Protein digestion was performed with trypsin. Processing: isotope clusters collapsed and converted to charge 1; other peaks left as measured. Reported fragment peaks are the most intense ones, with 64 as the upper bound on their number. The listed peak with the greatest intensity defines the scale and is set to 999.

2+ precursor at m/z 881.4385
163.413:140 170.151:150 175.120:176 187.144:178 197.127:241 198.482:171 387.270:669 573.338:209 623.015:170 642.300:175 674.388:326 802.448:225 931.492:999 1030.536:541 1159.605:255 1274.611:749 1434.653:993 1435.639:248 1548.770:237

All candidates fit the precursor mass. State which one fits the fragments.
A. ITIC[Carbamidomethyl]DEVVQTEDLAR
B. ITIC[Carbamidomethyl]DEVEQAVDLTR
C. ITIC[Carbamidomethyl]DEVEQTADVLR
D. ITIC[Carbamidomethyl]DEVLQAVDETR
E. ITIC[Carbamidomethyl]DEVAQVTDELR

Answer: C
How many b and y ions does each candidate match? 6 for A, 8 for B, 10 for C, 6 for D and 6 for E.

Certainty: 99%
Assigned peaks:
175.120 y_1
187.144 a_2
197.127 b_2-18
387.270 y_3
573.338 y_5
674.388 y_6
802.448 y_7
931.492 y_8
1030.536 y_9
1159.605 y_10
1274.611 y_11
1434.653 y_12